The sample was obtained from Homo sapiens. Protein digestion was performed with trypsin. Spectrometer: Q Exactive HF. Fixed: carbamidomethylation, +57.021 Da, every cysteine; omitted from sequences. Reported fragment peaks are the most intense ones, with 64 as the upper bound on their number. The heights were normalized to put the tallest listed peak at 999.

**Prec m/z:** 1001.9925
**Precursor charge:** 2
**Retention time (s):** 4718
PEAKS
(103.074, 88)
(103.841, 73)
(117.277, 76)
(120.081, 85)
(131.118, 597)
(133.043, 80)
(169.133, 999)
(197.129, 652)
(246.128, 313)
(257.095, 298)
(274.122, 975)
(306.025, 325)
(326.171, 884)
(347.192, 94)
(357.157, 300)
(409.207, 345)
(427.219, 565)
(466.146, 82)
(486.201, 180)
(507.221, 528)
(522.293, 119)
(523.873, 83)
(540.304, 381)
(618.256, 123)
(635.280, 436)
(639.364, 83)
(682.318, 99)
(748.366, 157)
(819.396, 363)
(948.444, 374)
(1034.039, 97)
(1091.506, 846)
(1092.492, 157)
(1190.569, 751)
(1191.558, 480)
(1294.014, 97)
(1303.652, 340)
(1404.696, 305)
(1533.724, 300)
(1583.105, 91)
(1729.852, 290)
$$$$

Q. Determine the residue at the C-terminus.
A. That is lysine (K).

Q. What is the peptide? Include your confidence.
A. ICPVETLVE[Methyl]EAIQCAEK [0.90]

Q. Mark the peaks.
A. 169.133: internal PV-CO, 274.122: b_2, 326.171: internal PVE, 1091.506: y_9, 1190.569: y_10, 197.129: internal PV, 427.219: internal PVET, 507.221: y_4, 635.280: y_5, 540.304: internal PVETL, 948.444: y_8, 819.396: y_7, 1303.652: y_11, 246.128: a_2, 1404.696: y_12, 1533.724: y_13, 357.157: internal CPV, 1729.852: y_15, 486.201: internal CPVE, 748.366: y_6, 618.256: y_5-NH3, 682.318: b_6-H2O, 347.192: y_3, 133.043: imm(C(cam))

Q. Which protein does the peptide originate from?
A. Enoyl-CoA hydratase, mitochondrial (ECHS1, P30084), residues 212 to 228.

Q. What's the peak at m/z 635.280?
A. That's y_5 at m/z 635.280, in other words the last 5 residues (QCAEK), charge 1+.